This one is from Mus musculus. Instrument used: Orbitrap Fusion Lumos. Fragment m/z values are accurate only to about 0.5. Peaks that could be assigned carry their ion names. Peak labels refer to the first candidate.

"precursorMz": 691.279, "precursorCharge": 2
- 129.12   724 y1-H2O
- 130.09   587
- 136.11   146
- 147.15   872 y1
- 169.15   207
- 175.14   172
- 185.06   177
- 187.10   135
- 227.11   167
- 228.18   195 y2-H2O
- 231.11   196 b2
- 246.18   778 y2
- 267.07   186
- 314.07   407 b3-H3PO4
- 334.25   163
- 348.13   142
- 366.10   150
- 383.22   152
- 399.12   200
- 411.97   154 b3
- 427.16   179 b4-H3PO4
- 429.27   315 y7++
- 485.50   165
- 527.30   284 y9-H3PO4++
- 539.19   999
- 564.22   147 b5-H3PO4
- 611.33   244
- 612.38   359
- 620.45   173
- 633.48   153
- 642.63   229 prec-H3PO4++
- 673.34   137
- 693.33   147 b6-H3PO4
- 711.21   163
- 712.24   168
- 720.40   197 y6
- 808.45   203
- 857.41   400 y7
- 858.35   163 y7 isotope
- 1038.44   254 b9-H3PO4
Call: DDT[Phospho]LHETEDVK 0.99
Molecular formula: C53H85N14O27P
Calculated mass: 1380.5446 Da
Explained intensity: 51%
Bond coverage: 6 of 10
Protein's organism: Mus musculus
Neutral mass: 1380.543 Da
Order not shown by the fragments: E6-D9